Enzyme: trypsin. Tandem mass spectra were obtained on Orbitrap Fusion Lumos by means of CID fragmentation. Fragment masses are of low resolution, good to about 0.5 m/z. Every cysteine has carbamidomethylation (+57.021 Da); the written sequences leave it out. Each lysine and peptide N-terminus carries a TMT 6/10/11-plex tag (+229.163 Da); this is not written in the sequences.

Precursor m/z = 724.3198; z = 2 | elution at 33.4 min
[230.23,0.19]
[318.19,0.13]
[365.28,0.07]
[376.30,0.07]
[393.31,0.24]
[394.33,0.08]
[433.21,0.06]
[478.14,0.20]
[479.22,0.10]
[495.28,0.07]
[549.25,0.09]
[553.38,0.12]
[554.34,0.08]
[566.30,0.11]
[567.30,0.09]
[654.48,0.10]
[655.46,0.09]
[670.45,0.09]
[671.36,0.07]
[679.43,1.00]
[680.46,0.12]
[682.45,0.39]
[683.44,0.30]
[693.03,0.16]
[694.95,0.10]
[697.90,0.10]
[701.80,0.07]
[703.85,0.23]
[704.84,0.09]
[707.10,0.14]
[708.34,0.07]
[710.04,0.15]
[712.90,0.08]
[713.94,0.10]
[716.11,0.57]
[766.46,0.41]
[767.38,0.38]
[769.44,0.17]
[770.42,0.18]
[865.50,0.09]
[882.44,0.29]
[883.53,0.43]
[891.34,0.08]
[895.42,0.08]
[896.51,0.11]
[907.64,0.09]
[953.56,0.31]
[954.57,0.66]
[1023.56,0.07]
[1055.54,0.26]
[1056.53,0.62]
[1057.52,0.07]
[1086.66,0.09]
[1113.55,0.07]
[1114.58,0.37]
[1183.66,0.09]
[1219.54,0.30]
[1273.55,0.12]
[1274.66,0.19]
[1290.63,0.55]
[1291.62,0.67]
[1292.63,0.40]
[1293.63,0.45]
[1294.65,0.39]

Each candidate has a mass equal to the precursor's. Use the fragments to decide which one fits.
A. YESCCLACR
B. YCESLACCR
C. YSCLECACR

(B)
For the b and y ions, the match counts are 6 for A, 14 for B and 7 for C.

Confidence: 0.99
Explained peaks: 318.19 (y2-NH3) | 365.28 (a1) | 393.31 (b1) | 394.33 (b1 isotope) | 495.28 (y3) | 553.38 (b2) | 566.30 (y4) | 654.48 (a3) | 679.43 (y5) | 680.46 (y5 isotope) | 682.45 (b3) | 766.46 (y6) | 769.44 (b4) | 882.44 (b5) | 895.42 (y7) | 953.56 (b6) | 1055.54 (y8) | 1113.55 (b7) | 1273.55 (b8)